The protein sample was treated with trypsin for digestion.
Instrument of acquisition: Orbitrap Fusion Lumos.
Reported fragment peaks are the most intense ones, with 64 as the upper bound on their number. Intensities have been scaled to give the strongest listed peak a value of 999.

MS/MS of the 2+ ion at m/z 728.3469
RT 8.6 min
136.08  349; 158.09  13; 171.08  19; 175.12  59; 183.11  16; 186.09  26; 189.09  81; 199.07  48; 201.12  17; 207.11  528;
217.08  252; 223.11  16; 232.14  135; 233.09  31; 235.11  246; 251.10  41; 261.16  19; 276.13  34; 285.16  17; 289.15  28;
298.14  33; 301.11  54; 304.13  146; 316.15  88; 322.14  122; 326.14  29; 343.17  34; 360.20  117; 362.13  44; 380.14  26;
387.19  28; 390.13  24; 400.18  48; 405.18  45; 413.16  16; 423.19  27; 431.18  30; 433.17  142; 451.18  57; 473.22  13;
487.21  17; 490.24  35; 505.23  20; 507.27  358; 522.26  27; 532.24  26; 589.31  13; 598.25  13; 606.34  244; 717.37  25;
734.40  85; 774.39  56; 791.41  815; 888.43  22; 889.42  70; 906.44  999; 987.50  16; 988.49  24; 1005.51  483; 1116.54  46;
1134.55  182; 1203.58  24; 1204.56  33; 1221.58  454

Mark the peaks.
906.44: y8, 791.41: y7, 207.11: a2, 1005.51: y9, 1221.58: y11, 507.27: y4, 136.08: immonium Y, 217.08: internal-SE, 235.11: b2, 606.34: y5, 1134.55: y10, 304.13: b3-H2O, 433.17: b4-H2O, 232.14: y2, 322.14: b3, 360.20: y3, 316.15: internal-SEV, 734.40: y6, 189.09: internal-SE-CO, 889.42: y8-NH3, 175.12: y1, 451.18: b4, 774.39: y7-NH3, 301.11: internal-DGQ, 400.18: internal-VDGQ, 199.07: internal-SE-H2O, 1116.54: y10-H2O, 362.13: internal-YSE-H2O, 251.10: internal-YS, 490.24: y4-NH3, 276.13: internal-FQ, 343.17: y3-NH3, 298.14: internal-SEV-H2O, 1204.56: y11-NH3, 233.09: internal-YS-H2O, 431.18: internal-SEVD, 423.19: a4, 186.09: internal-GQ, 380.14: internal-YSE, 532.24: b5-H2O, 717.37: y6-NH3, 988.49: y9-NH3, 1203.58: y11-H2O, 888.43: y8-H2O, 285.16: internal-GQV, 223.11: internal-YS-CO, 987.50: y9-H2O, 158.09: y1-NH3, 589.31: y5-NH3

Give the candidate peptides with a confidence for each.
AYSEVDGQVFQGR
Certainty: 99%

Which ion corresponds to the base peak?
m/z 906.44 is assigned as y8, that is, the last 8 residues (DGQVFQGR), charge 1+.

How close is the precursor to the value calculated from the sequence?
The deviation from the calculated m/z of 728.3468 is +0.2 ppm.

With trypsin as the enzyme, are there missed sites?
None were missed.

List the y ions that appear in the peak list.
y1, y2, y3, y4, y5, y6, y7, y8, y9, y10 and y11.